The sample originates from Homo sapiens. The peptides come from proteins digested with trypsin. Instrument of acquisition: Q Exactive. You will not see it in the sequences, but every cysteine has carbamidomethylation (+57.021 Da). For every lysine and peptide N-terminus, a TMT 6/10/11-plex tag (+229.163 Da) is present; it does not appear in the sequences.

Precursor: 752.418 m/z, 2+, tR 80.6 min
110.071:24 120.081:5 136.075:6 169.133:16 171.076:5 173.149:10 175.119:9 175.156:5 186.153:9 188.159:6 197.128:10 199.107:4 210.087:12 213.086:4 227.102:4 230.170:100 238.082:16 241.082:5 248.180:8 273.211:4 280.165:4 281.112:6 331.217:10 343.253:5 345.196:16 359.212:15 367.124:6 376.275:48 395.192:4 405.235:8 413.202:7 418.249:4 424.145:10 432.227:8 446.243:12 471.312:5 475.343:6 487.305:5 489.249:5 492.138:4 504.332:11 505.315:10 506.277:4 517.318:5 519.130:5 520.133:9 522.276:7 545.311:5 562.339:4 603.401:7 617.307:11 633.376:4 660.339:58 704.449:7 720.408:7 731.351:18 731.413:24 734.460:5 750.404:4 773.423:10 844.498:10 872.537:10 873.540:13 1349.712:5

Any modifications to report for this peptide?
No reportable modification.

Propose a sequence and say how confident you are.
ESVDLPEEK
Confidence in the match: 99%

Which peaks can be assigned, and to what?
| m/z | ion |
|---|---|
| 230.170 | intact tag |
| 331.217 | a1 |
| 359.212 | b1 |
| 376.275 | y1 |
| 418.249 | a2 |
| 446.243 | b2 |
| 487.305 | y2-H2O |
| 505.315 | y2 |
| 517.318 | a3 |
| 545.311 | b3 |
| 660.339 | b4 |
| 731.413 | y4 |
| 773.423 | b5 |
| 844.498 | y5 |

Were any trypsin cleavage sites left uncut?
Missed cleavages: none.